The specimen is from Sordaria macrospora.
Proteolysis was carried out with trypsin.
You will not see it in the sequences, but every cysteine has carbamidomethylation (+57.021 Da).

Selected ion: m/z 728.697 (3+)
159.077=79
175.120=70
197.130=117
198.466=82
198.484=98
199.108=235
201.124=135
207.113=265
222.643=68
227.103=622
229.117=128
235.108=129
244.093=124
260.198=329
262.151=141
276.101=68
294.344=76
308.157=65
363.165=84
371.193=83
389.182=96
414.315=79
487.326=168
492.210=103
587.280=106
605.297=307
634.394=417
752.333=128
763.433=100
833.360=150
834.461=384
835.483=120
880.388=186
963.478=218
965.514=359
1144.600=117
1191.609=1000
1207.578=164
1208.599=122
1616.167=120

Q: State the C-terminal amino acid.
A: Residue: lysine (K).

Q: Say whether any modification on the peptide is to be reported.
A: Yes. Modification list: oxidation on M6.

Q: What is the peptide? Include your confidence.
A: YAQELM[Oxidation]QIPEMAEFGAVLK (prob. 99%)

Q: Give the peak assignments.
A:
199.108 → internal PE-CO
207.113 → a2
227.103 → internal PE
235.108 → b2
260.198 → y2
276.101 → internal M[Oxidation]Q
363.165 → b3
371.193 → internal QEL
487.326 → y5
492.210 → b4
587.280 → b5-H2O
605.297 → b5
634.394 → y6
752.333 → b6
763.433 → y7
880.388 → b7
965.514 → y9
1191.609 → y11

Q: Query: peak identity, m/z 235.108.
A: At m/z 235.108 the ion is b2, which denotes the first 2 residues (YA), charge 1+.

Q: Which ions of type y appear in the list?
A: y2, y5, y6, y7, y9 and y11.